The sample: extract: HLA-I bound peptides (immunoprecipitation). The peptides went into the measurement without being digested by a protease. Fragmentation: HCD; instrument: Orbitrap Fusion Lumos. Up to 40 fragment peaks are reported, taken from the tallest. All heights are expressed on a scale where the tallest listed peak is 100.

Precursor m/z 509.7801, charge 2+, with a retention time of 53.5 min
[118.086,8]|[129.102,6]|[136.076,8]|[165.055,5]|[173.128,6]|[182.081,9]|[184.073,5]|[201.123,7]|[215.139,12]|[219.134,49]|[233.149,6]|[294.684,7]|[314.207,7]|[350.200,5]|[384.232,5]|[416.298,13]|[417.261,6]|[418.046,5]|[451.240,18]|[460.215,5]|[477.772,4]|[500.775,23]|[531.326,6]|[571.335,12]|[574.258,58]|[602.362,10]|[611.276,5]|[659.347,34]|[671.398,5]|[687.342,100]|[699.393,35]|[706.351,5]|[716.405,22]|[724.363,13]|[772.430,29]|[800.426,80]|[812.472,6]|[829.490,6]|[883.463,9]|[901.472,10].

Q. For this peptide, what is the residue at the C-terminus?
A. V = valine.

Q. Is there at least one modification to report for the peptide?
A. Modifications to report: none.

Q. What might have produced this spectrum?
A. RSSENILTV, probability 99%

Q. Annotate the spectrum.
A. 118.086 is y_1 | 201.123 is y_2-H2O | 215.139 is int LT | 219.134 is y_2 | 314.207 is y_3-H2O | 451.240 is b_8 2+ | 460.215 is b_4 | 500.775 is precursor-H2O 2+ | 574.258 is b_5 | 659.347 is a_6 | 687.342 is b_6 | 772.430 is a_7 | 800.426 is b_7 | 883.463 is b_8-H2O | 901.472 is b_8

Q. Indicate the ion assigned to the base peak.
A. m/z 687.342 is assigned as b_6, that is, the first 6 residues (RSSENI), charge 1+.

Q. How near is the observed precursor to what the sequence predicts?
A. The computed m/z is 509.7800; the error is therefore +0.2 ppm.

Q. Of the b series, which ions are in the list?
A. b4, b5, b6, b7 and b8.

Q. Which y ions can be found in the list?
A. y1 and y2.